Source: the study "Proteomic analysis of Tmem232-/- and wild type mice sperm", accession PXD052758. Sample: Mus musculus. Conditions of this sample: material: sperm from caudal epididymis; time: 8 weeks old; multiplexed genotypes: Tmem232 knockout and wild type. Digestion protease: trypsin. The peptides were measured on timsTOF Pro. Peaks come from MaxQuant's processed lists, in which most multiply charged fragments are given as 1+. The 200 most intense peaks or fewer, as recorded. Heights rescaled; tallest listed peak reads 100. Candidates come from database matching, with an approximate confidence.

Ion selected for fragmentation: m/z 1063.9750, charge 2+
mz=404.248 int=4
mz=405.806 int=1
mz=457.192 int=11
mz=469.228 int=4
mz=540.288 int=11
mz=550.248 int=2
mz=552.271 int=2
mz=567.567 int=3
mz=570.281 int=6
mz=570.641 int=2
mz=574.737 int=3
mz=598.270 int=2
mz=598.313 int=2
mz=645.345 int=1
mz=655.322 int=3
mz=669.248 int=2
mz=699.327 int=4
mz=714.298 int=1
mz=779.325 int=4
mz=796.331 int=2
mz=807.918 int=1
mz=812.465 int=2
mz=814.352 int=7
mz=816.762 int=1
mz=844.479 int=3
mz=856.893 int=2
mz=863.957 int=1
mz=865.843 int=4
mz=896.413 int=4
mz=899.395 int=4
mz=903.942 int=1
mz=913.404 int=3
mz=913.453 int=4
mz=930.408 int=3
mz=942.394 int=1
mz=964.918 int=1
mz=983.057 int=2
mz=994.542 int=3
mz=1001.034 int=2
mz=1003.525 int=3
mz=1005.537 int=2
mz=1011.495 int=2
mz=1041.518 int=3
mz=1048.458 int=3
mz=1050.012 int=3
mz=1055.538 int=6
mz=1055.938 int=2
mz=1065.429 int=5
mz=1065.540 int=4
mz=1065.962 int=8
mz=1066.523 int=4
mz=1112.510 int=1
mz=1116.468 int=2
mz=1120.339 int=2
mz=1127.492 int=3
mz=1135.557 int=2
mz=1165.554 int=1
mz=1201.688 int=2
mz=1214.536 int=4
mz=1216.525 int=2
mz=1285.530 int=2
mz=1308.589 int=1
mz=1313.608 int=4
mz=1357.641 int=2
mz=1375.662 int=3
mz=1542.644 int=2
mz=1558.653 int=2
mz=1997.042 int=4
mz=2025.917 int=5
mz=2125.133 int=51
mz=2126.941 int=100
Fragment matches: 540.29 y4, 655.32 y5, 899.40 y7, 1127.49 y9, 1214.54 y10, 1313.61 y11, 779.33 y13^2, 964.92 y16^2, 2025.92 y17, 457.19 b4, 570.28 b5, 699.33 b6, 814.35 b7, 913.40 b8, 552.27 b5-H2O, 796.33 b7-H2O, 2126.94 parent
Possible peptides:
- TPEELEDVSDLEDDHEVR (0.99)
PTMs: none
Error: +3.1 ppm
Explained intensity: 49%
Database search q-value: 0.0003
From protein: Catenin alpha-3 (Ctnna3, Q65CL1)
Location: 629-646
Order not fixed by the main ion series: D10-L11, E12-D13, H15-R18